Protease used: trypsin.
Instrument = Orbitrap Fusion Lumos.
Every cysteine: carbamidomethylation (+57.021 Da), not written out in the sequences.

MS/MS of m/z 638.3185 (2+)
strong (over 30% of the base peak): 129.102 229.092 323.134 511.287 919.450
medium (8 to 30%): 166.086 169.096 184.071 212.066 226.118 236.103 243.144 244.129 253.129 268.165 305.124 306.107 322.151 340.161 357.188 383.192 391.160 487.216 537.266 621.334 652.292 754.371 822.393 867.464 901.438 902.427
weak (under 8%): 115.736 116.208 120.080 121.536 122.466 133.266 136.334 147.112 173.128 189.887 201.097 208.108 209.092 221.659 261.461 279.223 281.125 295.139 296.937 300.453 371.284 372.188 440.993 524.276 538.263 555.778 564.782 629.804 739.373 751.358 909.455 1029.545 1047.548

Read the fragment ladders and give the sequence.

The precursor at m/z 638.3185, charge 2+, has a neutral mass of 1274.622 Da.

y ions read from the C-terminal end; the starting point is water plus a proton (19.018):
y1 166.086: +147.068 = F
y ion 537.266: +371.180 = residues not identified by this step
y ion 652.292: +115.026 = D
y ion 751.358: +99.066 = V
y ion 822.393: +71.035 = A
y ion 919.450: +97.057 = P
y ion 1047.548: +128.098 = K
Spacing between the final y ion and MH+: 228.08 = a gap (could be M + P, or N + N, in either order)

Starting from a proton (1.007), the b series reads from the N-terminus:
b2 229.092: +228.085 = a gap (could be M + P, or N + N, in either order)
b3 357.188: +128.096 = K
b ion 739.373: +382.185 = residues not identified by this step
b ion 867.464: +128.091 = K
From: last b ion; to: whole peptide (MH+ - H2O); difference: 390.16 = residues not identified by this step

Across the two ladders, b 867.464 to the complement of y 166.086: 243.09 = a gap (could be D + Q, or E + N, or G + W, in either order)

Combined: (228.085 Da)KPAVDK(243.09 Da)F. These steps give only the mass of each gap.

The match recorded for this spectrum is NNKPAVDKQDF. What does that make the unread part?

The gap of 228.085 is NN, calculated 228.086.
The gap of 243.09 is QD, calculated 243.086.
The whole peptide comes to 1274.626 Da, against 1274.622 measured.

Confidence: 0.99
Peak assignments:
  120.080 imm(F)
  166.086 y1
  169.096 int(PA)
  201.097 a2
  212.066 b2-NH3
  229.092 b2
  243.144 int(NK)
  244.129 int(DK)
  268.165 int(PAV)
  340.161 b3-NH3
  357.188 b3
  372.188 int(DKQ)
  383.192 int(PAVD)
  391.160 y3-H2O
  487.216 int(DKQD)
  511.287 int(PAVDK)
  524.276 y9^2
  537.266 y4
  555.778 b10^2
  629.804 prec-NH3^2
  652.292 y5
  739.373 b7
  751.358 y6
  822.393 y7
  867.464 b8
  901.438 y8-H2O
  902.427 y8-NH3
  919.450 y8
  1047.548 y9